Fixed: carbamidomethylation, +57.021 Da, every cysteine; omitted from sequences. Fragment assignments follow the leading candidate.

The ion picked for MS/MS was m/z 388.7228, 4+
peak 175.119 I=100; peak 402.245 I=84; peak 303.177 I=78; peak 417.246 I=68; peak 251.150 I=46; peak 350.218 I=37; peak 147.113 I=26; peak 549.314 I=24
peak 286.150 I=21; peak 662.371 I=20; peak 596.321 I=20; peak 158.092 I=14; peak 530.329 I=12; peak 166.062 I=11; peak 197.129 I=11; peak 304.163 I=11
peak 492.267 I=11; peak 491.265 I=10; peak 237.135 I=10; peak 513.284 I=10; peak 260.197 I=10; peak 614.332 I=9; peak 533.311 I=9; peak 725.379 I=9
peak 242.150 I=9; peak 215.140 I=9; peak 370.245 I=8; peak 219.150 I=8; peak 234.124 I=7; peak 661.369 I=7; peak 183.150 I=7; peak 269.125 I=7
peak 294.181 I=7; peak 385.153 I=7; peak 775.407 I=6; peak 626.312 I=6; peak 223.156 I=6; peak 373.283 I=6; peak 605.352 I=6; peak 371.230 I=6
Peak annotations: 158.092: y1-NH3, 175.119: y1, 286.150: y2-H2O, 304.163: y2, 417.246: y3, 530.329: y4, 626.312: b5, 725.379: b6
Best hit: KHNM(+15.99)VVISPILER 0.99
Molecular formula: C68H118N20O19S; Theoretical neutral mass: 1550.8603 Da; Mass error: +1.2 ppm; Matched intensity: 31%; Bond coverage: 6 of 12; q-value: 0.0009; Taxon: Rattus norvegicus

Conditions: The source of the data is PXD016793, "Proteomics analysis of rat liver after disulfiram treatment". organism=Rattus norvegicus. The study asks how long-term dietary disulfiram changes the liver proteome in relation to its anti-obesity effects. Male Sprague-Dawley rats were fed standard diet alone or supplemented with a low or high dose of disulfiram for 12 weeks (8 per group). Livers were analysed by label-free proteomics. Recorded for this sample: strain: Sprague-Dawley; material: liver; treatment: none (standard diet alone); dose: 0 mg/kg body weight; medium: standard diet; time: 12 weeks. Protease: trypsin. Which instrument and fragmentation? Q Exactive and HCD.